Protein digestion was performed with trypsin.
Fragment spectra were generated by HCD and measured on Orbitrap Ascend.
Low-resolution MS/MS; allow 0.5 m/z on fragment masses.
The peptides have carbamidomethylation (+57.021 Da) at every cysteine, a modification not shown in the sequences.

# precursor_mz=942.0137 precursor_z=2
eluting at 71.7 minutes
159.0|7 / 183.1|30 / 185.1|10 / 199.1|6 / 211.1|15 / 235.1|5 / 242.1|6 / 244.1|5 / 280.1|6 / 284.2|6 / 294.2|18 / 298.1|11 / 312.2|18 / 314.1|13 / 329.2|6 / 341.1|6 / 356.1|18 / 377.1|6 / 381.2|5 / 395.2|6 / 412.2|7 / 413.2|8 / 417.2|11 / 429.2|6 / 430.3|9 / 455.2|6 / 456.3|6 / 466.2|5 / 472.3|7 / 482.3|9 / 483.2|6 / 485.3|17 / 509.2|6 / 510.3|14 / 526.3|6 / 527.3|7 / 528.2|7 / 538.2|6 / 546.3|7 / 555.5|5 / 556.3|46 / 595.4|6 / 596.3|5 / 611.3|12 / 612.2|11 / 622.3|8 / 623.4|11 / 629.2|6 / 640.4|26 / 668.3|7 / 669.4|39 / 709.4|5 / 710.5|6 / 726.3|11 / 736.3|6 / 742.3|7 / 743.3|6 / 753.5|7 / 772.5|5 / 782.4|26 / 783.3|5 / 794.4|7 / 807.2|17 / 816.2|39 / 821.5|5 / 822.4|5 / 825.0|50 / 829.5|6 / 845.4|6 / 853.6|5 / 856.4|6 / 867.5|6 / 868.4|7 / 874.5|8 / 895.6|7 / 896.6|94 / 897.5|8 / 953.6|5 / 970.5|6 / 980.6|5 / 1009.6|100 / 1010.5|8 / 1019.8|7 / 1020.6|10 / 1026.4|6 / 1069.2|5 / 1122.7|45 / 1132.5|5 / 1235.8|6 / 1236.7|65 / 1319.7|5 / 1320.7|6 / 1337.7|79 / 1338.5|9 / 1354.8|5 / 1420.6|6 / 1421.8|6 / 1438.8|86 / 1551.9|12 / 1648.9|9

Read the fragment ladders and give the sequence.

Charge 2+ and m/z 942.0137 put the neutral mass of the precursor at 1882.013 Da.

For the y series, read from the C-terminus and start from water plus a proton (19.018):
y 185.1: +166.1 = a stretch of undetermined residues
y 242.1: +57.0 = G
y 356.1: +114.0 = N
y 485.3: +129.2 = E
y 556.3: +71.0 = A
y 669.4: +113.1 = L/I
y 782.4: +113.0 = L/I
y 896.6: +114.2 = N
y 1009.6: +113.0 = L/I
y 1122.7: +113.1 = L/I
y 1236.7: +114.0 = N
y 1337.7: +101.0 = T
y 1438.8: +101.1 = T
y 1551.9: +113.1 = L/I
y 1648.9: +97.0 = P
Last y -> MH+ (whole peptide): 234.1 = maybe A + Y, or F + S, or H + P, or M(+15.99) + S; order not shown

b series, N-terminal end first, starting from the mass of a proton (1.007):
b2 235.1: +234.1 = maybe A + Y, or F + S, or H + P, or M(+15.99) + S; order not shown
b 546.3: +311.2 = a stretch of undetermined residues
b 874.5: +328.2 = a stretch of undetermined residues

What the steps support is <gap 234.1>PLTTNLLNLLAENG<gap 166.1>; they leave the rest open. I and L are not distinguished.

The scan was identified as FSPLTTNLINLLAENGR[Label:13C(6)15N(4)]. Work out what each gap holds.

FS accounts for the 234.1 gap (calc. 234.100).
R[Label:13C(6)15N(4)] accounts for the 166.1 gap (calc. 166.109).
The whole peptide comes to 1882.019 Da, against 1882.013 measured.

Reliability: secure, 99%
Peak labels:
ion	m/z
y1	185.1
y2	242.1
y3	356.1
y4	485.3
y5	556.3
y6	669.4
y7	782.4
y8	896.6
y9	1009.6
y10	1122.7
y11	1236.7
y12	1337.7
y13	1438.8
y14	1551.9
y15	1648.9
y15²⁺	825.0
b2	235.1
b5	546.3
b8	874.5
y5-H2O	538.2
y12-H2O	1319.7
y12-NH3	1320.7
y13-NH3	1421.8
y15-H2O²⁺	816.2
b3-H2O	314.1
b8-H2O	856.4
b9-NH3	970.5
a4	417.2
y7 iso1	783.3
y8 iso1	897.5
y9 iso1	1010.5
y12 iso1	1338.5